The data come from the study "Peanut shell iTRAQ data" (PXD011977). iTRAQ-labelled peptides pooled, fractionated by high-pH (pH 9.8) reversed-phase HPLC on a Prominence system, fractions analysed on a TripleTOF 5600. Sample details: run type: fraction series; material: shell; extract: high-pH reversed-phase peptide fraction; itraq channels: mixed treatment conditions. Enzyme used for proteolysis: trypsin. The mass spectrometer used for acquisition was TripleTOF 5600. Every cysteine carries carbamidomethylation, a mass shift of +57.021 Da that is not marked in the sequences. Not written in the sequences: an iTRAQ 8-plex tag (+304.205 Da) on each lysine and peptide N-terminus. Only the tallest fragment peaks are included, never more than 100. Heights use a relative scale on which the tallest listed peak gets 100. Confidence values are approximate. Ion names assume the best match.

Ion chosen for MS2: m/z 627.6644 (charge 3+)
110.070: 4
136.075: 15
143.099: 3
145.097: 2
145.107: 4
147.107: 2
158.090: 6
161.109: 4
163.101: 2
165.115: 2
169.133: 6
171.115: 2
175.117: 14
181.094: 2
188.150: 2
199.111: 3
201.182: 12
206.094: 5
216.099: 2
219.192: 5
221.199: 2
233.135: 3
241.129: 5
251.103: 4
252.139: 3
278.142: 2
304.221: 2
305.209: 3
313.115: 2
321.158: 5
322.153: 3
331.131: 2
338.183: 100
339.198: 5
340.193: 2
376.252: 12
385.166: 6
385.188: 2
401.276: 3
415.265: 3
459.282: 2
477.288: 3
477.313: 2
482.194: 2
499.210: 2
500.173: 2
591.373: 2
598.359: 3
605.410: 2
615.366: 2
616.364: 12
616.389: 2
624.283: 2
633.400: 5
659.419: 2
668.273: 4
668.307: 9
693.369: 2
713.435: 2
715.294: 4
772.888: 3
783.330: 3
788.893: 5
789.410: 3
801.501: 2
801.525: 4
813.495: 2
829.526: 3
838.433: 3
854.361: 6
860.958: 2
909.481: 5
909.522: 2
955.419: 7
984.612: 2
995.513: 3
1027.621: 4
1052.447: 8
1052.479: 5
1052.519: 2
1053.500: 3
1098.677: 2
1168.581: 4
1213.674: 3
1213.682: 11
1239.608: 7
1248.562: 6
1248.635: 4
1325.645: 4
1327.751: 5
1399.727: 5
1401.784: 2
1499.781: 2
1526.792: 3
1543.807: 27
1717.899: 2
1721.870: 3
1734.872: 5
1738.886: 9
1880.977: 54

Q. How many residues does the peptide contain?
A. Residue count: 14.

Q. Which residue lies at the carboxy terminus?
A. It is arginine (R).

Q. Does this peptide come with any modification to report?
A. Nope.

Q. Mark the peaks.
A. 338.183 is y2+, 1880.977 is p+, 1543.807 is b12+, 136.075 is imm(Y), 175.117 is y1+, 376.252 is b1+, 616.364 is b3-NH3+, 1213.682 is b9+, 668.307 is y5+, 955.419 is y8+, 854.361 is y7+, 158.090 is y1-NH3+, 1248.562 is y11+, 321.158 is y2-NH3+, 1327.751 is b10+, 1052.479 is y9+, 633.400 is b3+, 801.525 is a5+, 1027.621 is b7+, 783.330 is y6+, 1526.792 is b12-NH3+, 415.265 is b5++, 829.526 is b5+, 1098.677 is b8+, 605.410 is a3+, 459.282 is b2-H2O+, 216.099 is int NT, 713.435 is b4-NH3+

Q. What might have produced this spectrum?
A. ATRPVPTADNTDYR
Reliability: 0.99
Competing matches: none close

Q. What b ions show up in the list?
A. b1, b3, b5, b7, b8, b9, b10 and b12.

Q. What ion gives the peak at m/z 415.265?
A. m/z 415.265 is identified as b5++, representing the first 5 residues (ATRPV), charge 2+.

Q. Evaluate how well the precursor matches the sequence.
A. The mass error is +1.0 ppm, as the calculated m/z is 627.6638.

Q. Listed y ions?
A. y1, y2, y5, y6, y7, y8, y9 and y11.